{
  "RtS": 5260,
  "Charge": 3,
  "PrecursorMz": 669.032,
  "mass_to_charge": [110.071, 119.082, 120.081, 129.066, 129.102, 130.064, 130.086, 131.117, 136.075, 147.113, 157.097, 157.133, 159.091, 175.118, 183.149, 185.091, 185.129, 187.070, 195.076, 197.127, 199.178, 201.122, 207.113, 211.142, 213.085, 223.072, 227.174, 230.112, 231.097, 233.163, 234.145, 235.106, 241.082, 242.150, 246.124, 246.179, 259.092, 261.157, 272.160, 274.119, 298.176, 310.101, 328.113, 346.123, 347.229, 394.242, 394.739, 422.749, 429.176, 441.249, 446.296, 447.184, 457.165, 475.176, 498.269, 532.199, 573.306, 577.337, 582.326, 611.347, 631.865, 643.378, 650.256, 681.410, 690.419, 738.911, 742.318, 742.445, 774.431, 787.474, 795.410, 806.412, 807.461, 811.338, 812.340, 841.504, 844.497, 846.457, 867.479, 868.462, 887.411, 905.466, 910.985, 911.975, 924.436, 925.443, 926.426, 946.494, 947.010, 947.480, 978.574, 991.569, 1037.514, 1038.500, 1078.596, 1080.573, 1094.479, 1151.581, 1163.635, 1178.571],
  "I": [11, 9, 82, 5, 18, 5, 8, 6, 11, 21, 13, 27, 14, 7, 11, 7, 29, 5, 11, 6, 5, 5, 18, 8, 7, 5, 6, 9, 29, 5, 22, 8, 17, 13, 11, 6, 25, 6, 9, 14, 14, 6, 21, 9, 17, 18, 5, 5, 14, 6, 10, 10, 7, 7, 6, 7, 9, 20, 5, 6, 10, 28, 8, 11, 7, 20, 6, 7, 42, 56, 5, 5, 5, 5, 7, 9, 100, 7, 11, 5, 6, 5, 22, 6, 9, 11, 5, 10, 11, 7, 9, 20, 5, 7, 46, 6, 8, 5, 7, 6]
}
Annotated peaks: 110.071 [immonium H], 129.102 [y1-H2O], 130.086 [y1-NH3], 147.113 [y1], 157.133 [a2], 159.091 [immonium W], 185.129 [b2], 246.179 [y2], 272.160 [b3], 582.326 [y12++], 631.865 [y13++], 643.378 [y7], 738.911 [y15++], 742.445 [y8], 774.431 [y16++], 841.504 [y9], 867.479 [y17++], 910.985 [y18++], 946.494 [y19++], 978.574 [y10]
Assignment: IASWADVVNAHVVPGSGVVK (prob. 0.99)
PTMs: none
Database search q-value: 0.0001
Precursor neutral mass: 2004.074 Da
Stretches of unproven order: D6-V7, N9-A10, P14-V18
Probably co-isolated: EESFGPIMVISK/2 at m/z 668.85, with 234.145 [y2], 259.092 [b2], 346.123 [b3], 347.229 [y3], 446.296 [y4], 577.337 [y5], 690.419 [y6], 787.474 [y7], 844.497 [y8], 991.569 [y9], 1078.596 [y10]

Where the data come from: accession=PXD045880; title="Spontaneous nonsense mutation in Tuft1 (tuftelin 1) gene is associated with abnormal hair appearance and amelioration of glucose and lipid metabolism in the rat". The origin of the sample is Rattus norvegicus. Enzyme used for proteolysis: trypsin. Instrument: Orbitrap Exploris 480 (fragmentation by HCD).